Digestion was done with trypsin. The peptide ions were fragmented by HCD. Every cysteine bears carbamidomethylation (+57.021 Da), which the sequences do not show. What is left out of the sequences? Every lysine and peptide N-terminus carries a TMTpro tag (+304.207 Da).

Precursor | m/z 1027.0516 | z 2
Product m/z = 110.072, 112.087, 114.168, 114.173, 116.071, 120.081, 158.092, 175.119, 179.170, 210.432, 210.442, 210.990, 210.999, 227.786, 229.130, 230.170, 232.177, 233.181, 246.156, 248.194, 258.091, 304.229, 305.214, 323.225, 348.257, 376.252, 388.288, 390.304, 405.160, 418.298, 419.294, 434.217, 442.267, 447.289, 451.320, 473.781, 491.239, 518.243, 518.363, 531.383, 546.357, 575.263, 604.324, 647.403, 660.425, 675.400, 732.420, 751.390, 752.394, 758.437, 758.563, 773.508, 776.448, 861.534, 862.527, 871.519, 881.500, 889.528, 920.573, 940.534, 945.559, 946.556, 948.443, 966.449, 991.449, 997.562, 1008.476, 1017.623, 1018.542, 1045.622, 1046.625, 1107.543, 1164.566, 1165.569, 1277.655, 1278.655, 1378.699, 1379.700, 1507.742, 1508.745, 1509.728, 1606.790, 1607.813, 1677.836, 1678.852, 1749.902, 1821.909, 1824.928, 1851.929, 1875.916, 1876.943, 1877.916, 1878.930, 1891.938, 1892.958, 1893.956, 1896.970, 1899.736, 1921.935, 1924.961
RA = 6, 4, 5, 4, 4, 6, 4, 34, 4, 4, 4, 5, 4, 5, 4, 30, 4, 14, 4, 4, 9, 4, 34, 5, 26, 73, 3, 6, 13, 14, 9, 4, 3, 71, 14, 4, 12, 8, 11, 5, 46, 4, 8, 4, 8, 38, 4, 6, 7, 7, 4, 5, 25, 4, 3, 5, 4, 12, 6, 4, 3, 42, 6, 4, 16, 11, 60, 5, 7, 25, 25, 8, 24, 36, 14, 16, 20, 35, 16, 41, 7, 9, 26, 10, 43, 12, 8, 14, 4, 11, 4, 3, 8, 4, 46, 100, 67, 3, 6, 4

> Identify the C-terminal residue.
R, arginine.

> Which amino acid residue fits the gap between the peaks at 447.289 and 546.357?
The gap amounts to 99.068; the matching residue is valine (V) at residue mass 99.068.

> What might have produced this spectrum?
AAVETLGVPCFLGGMAR - 0.99

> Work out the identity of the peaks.
y1 175.12, y2 246.16, y4 434.22, y5 491.24, y6 604.32, y7 751.39, y9 1008.48, y10 1107.54, y11 1164.57, y12 1277.66, y13 1378.70, y14 1507.74, y16 1677.84, b1 376.25, b2 447.29, b3 546.36, b4 675.40, b5 776.45, b6 889.53, b7 946.56, b8 1045.62, y1-NH3 158.09, y2-NH3 229.13, y9-NH3 991.45, b5-H2O 758.44, b6-H2O 871.52, a1 348.26, a2 419.29, a3 518.36, a4 647.40, a6 861.53, a8 1017.62, precursor-NH3²⁺ 1018.54, internal PC 258.09, internal PCF 405.16, internal PCFL 518.24, internal PCFLG 575.26, immonium R-NH3 112.09, immonium F 120.08, whole tag 305.21, b8+i 1046.63, y12+i 1278.66

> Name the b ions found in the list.
b1, b2, b3, b4, b5, b6, b7 and b8.

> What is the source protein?
2-hydroxyacyl-CoA lyase 2 (ILVBL, A1L0T0, Homo sapiens), residues 306 to 322.

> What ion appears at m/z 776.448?
It is b5 at m/z 776.448: the first 5 residues (AAVET), charge 1+.